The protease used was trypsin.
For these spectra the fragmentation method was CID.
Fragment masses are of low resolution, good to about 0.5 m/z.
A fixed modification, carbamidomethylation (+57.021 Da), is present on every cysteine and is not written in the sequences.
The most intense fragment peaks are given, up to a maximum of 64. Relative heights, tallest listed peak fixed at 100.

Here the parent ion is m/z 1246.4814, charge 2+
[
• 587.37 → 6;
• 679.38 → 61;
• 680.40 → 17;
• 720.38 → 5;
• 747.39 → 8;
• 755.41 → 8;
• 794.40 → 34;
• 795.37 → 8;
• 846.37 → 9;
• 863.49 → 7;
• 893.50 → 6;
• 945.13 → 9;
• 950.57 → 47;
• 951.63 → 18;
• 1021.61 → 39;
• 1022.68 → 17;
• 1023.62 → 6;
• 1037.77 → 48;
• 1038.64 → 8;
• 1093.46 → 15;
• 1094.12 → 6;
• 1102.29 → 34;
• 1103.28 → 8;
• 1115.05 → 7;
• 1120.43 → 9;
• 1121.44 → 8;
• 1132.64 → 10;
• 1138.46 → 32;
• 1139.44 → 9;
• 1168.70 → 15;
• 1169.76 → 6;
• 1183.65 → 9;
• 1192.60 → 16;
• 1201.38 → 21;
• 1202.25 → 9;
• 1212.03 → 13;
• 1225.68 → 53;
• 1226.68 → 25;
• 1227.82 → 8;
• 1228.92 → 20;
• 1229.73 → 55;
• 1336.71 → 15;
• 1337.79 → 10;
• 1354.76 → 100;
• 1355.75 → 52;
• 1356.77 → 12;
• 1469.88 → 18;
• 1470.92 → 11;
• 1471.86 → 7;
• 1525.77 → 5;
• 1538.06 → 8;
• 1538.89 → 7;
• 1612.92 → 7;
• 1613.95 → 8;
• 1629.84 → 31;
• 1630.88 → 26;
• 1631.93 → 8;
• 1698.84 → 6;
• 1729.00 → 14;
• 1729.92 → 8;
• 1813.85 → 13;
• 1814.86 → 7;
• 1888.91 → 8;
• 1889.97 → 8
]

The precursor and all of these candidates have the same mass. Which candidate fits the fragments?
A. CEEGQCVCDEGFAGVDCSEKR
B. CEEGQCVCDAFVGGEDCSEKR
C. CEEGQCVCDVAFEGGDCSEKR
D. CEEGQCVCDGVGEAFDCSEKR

Option A.

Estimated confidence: 0.99
Explained peaks: {"587.37": "b5-NH3", "679.38": "y5", "680.40": "y5 13C", "747.39": "b6-NH3", "794.40": "y6", "795.37": "y6 13C", "846.37": "b7-NH3", "863.49": "b7", "893.50": "y7", "945.13": "y16++", "950.57": "y8", "951.63": "y8 13C", "1021.61": "y9", "1022.68": "y9 13C", "1037.77": "y18++", "1102.29": "y19++", "1120.43": "b9-H2O", "1138.46": "b9", "1139.44": "b9 13C", "1168.70": "y10", "1169.76": "y10 13C", "1225.68": "y11", "1226.68": "y11 13C", "1336.71": "y12-H2O", "1337.79": "y12-H2O 13C", "1354.76": "y12", "1355.75": "y12 13C", "1469.88": "y13", "1470.92": "y13 13C", "1525.77": "b13-NH3", "1629.84": "y14", "1630.88": "y14 13C", "1698.84": "b15", "1729.00": "y15", "1729.92": "y15 13C", "1813.85": "b16", "1814.86": "b16 13C", "1888.91": "y16", "1889.97": "y16 13C"}